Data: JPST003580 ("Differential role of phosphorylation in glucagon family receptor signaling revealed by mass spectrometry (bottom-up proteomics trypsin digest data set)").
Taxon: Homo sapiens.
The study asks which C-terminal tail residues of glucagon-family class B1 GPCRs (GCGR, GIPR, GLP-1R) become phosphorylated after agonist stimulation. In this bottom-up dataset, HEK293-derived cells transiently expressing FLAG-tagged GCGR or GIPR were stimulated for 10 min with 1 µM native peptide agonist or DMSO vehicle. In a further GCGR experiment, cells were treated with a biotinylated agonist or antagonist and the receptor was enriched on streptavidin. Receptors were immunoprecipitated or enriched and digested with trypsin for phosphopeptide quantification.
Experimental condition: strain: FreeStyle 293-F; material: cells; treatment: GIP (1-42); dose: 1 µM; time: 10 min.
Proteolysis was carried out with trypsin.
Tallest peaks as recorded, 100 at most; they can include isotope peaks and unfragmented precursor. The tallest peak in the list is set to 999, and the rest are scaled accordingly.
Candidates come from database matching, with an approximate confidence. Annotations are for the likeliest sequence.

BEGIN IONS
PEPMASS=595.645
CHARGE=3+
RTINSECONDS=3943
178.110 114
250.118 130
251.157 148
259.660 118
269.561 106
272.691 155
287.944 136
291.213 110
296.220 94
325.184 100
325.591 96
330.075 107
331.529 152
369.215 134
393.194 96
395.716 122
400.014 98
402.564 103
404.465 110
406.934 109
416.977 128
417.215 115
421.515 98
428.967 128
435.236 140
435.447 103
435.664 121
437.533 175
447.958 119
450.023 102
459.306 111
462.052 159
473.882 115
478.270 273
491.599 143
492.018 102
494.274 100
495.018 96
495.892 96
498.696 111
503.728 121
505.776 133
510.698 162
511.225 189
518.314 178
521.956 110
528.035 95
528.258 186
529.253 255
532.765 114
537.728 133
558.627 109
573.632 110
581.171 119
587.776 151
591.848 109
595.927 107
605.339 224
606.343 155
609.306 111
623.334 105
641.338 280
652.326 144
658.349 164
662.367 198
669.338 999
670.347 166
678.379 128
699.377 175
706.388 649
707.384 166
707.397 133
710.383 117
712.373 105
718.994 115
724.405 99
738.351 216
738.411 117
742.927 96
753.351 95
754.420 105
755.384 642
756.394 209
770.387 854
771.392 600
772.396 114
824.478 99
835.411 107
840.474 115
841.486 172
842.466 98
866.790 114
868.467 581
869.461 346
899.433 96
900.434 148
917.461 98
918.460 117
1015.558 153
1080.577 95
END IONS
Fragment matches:
m/z 435.236: y(3) +M[Oxidation]LR
m/z 669.338: y(5) +SF
m/z 770.387: y(6) +T
m/z 917.461: y(7) +F
m/z 754.420: y(12)++
m/z 528.258: b(4)
m/z 641.338: b(5) +I
m/z 755.384: b(6) +N
m/z 868.467: b(7) +L
m/z 605.339: y(5)-CH4SO
m/z 706.388: y(6)-CH4SO
m/z 753.351: y(6)-NH3
m/z 899.433: y(7)-H2O
m/z 900.434: y(7)-NH3
m/z 1080.577: y(9)-CH4SO
m/z 511.225: b(4)-NH3
m/z 623.334: b(5)-H2O
m/z 738.351: b(6)-NH3
m/z 250.118: a(2)
m/z 840.474: a(7)
m/z 606.343: y(5)-CH4SO 13C
m/z 670.347: y(5) 13C
m/z 707.397: y(6)-CH4SO 13C
m/z 756.394: b(6) 13C
m/z 771.392: y(6) 13C
m/z 772.396: y(6) 13C2
Peptide call: NYIHINLFTSFM[Oxidation]LR (prob. 99%)
Theoretical neutral mass: 1783.9080 Da
Intensity explained: 43%
Bonds covered: 8 of 13
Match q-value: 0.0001
Protein match: Gastric inhibitory polypeptide receptor (GIPR, P48546)
Residues: 170-183
Protein's organism: Homo sapiens
Order not fixed by the main ion series: N1-Y2, I3-H4, S10-F11, M12-R14